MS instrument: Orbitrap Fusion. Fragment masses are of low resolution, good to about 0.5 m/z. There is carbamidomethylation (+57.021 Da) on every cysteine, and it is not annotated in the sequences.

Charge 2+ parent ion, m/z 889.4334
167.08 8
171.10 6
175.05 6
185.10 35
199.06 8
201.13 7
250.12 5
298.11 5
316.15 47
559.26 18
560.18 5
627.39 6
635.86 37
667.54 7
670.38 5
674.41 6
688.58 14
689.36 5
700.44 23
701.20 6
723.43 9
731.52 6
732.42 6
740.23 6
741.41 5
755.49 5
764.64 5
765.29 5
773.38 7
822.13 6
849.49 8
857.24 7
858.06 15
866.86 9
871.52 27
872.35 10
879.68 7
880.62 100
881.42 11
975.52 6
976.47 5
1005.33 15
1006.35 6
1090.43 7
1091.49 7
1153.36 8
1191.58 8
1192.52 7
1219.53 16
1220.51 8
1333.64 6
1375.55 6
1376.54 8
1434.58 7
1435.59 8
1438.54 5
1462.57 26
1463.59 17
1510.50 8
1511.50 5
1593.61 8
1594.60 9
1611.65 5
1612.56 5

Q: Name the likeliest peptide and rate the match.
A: K[Label:13C(6)15N(2)]IEEVR[Label:13C(6)15N(4)]DAMENEMR[Label:13C(6)15N(4)] [almost certain]

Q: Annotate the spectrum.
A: 167.08: y1-H2O | 185.10: y1 | 250.12: b2 | 298.11: y2-H2O | 316.15: y2 | 559.26: y4 | 560.18: y4 M+1 | 635.86: y10(2+) | 670.38: y5-H2O | 700.44: y11(2+) | 755.49: b6-H2O | 773.38: b6 | 871.52: b7-NH3 | 880.62: parent-H2O(2+) | 1005.33: y8 | 1006.35: y8 M+1 | 1090.43: b9 | 1191.58: a10 | 1219.53: b10 | 1220.51: b10 M+1 | 1333.64: b11 | 1434.58: a12 | 1462.57: b12 | 1463.59: b12 M+1 | 1593.61: b13 | 1594.60: b13 M+1

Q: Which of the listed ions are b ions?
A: b2, b6, b9, b10, b11, b12 and b13.